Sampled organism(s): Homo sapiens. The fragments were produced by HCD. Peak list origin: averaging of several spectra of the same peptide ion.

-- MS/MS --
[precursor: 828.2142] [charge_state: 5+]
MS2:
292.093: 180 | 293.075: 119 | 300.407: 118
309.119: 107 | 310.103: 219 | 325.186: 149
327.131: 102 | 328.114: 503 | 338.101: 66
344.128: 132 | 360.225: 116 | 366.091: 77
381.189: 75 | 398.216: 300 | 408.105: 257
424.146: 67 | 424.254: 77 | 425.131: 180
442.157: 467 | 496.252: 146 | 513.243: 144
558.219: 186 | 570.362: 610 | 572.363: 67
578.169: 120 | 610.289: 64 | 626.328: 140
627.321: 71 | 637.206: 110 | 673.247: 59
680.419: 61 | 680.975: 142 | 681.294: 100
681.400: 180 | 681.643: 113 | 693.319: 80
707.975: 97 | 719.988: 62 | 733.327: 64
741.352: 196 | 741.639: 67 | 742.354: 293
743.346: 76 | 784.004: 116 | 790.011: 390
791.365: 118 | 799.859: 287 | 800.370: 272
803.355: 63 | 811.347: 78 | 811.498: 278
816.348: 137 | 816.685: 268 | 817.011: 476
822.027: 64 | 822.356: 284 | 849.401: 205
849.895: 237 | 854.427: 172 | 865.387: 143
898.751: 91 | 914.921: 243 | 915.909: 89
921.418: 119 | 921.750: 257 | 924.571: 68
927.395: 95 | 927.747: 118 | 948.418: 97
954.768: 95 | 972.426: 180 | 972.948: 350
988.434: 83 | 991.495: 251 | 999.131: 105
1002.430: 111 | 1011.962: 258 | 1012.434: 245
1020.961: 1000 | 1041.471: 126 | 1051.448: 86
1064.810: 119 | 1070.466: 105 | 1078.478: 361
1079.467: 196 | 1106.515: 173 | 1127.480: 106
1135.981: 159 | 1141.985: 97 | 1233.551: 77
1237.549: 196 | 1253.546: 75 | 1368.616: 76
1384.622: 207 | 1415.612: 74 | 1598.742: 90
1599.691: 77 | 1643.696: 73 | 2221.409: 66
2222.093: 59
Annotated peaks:
327.131  internal NPD
328.114  internal PDD
344.128  internal PDM
381.189  y3-NH3
398.216  y3
442.157  internal NPDD
496.252  y8^2
513.243  y4
558.219  internal PDMVD
610.289  y15^3
626.328  y5
680.975  y17^3
741.352  y6
742.354  y12^2
790.011  y20^3
791.365  y13-NH3^2
799.859  y13^2
800.370  y13^2+i
849.401  y14^2
849.895  y14^2+i
854.427  y7
914.921  y15^2
972.426  y16^2
991.495  y8
1011.962  y17-H2O^2
1012.434  y17-NH3^2
1020.961  y17^2
1078.478  y18^2
1106.515  y9
1127.480  y19-NH3^2
1135.981  y19^2
1237.549  y10
1384.622  y11
1598.742  y13
Proposed sequence: KELLEKEFRQILKNPDDPDMVDVFMDHLDIDHNK
Reliability: confident
PTMs: none
Backbone bonds with an ion: 18 of 33
Organism: Homo sapiens